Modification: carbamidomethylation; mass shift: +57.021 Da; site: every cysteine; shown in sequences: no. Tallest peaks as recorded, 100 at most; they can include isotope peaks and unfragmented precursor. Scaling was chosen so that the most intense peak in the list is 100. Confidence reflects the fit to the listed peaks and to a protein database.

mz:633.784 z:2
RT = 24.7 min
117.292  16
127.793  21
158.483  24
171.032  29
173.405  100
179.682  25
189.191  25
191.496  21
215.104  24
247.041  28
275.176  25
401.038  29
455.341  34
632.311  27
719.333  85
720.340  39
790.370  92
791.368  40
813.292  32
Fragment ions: 790.370 -> y8 | 719.333 -> y7 | 791.368 -> y8 M+1 | 720.340 -> y7 M+1 | 215.104 -> b2
Peptide call: VDDFASSGPTDR
P(correct): 90%
PTMs: none
Elemental formula: C52H79N15O22
Monoisotopic mass: 1265.5524 Da
Matched intensity: 39%
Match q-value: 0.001
Protein: Baseplate J-like protein (FEAC_09190, A0A0D8FY67)
Residues: 344-355
Precursor neutral mass: 1265.553 Da

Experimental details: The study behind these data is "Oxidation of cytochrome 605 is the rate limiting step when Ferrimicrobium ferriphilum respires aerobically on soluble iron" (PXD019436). This sample is of Ferrimicrobium acidiphilum DSM 19497 origin. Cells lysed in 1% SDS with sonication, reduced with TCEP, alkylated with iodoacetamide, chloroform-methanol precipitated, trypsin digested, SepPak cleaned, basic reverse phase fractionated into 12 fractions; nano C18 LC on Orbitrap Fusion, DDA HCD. Experimental condition: strain: DSM 19497; material: cells. Digestion of the proteins employed trypsin. MS/MS on Orbitrap Fusion, fragmentation by HCD.